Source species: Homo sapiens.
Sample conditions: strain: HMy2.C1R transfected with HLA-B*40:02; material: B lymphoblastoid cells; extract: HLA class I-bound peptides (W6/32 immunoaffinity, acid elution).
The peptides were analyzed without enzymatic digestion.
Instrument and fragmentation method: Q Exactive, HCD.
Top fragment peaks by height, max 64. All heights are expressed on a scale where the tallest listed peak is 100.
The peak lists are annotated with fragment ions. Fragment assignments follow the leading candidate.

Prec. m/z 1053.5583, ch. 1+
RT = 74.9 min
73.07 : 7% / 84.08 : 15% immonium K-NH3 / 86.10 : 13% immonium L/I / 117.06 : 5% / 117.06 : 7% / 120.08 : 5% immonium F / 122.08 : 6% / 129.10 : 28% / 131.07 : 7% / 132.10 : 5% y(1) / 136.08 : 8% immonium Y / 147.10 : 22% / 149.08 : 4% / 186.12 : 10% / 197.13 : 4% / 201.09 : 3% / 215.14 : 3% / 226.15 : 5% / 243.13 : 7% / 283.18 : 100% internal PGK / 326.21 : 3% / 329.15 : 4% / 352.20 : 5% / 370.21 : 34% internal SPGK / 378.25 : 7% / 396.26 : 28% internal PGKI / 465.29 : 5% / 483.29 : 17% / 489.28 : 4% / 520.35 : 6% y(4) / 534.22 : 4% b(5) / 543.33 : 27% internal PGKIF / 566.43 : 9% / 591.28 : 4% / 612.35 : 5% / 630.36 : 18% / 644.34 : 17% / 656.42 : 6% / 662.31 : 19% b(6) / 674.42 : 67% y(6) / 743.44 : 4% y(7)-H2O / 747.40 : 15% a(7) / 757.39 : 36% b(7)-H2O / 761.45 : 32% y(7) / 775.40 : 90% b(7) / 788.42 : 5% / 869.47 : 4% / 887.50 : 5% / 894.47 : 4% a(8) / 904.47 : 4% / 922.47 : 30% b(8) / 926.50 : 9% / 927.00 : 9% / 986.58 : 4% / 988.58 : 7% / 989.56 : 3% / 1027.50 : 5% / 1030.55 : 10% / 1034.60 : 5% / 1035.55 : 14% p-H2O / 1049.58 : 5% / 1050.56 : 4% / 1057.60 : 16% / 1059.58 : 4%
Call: YESPGKIFL - secure, 99%
Mods: none
Elemental formula: C51H76N10O14
Matched intensity: 63%
Source protein: Mis18-binding protein 1 (MIS18BP1, Q6P0N0)
Position in protein: 108-116
Taxon: Homo sapiens
Neutral mass: 1052.551 Da
Order not shown by the fragments: Y1-E2, P4-G5